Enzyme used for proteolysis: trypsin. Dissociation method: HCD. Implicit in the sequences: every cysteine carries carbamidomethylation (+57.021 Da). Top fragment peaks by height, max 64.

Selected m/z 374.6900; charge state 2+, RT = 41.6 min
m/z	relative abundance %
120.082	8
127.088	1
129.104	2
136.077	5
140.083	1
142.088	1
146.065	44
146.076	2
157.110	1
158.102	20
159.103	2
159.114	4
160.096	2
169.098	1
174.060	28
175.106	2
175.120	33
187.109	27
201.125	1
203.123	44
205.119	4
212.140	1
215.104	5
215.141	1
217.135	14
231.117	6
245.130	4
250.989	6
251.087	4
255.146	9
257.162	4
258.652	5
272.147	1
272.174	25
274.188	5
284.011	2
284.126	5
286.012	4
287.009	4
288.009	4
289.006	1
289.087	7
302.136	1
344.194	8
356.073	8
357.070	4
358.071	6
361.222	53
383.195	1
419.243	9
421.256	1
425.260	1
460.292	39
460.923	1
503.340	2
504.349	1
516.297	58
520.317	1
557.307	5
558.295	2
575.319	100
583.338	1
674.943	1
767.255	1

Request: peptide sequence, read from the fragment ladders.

The precursor sits at m/z 374.6900 with charge 2+, so the neutral mass is 747.365 Da.

y ladder, read from the C-terminal end, beginning with water plus a proton (19.018):
y1 175.120: +156.102 = R
y2 274.188: +99.068 = V
y3 361.222: +87.034 = S
y4 460.292: +99.070 = V
y5 575.319: +115.027 = D
From the final y ion to the full peptide (MH+): 173.05 = M with the terminal +42.01

b ladder from the N-terminus, baseline proton = 1.007:
b1 174.060: +173.053 = M with the terminal +42.01
b2 289.087: +115.027 = D

Peptide matched to the spectrum: (+42.01)-MDVSVR, computed mass 747.359 Da.

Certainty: 0.90
Fragment ions: 146.065 a1, 157.110 y1-H2O, 159.114 VS-CO internal, 169.098 VS-H2O internal, 174.060 b1, 175.120 y1, 187.109 VS internal, 215.104 DV internal, 257.162 y2-NH3, 274.188 y2, 284.126 DVS-H2O internal, 289.087 b2, 302.136 DVS internal, 344.194 y3-NH3, 361.222 y3, 460.292 y4, 557.307 y5-H2O, 558.295 y5-NH3, 575.319 y5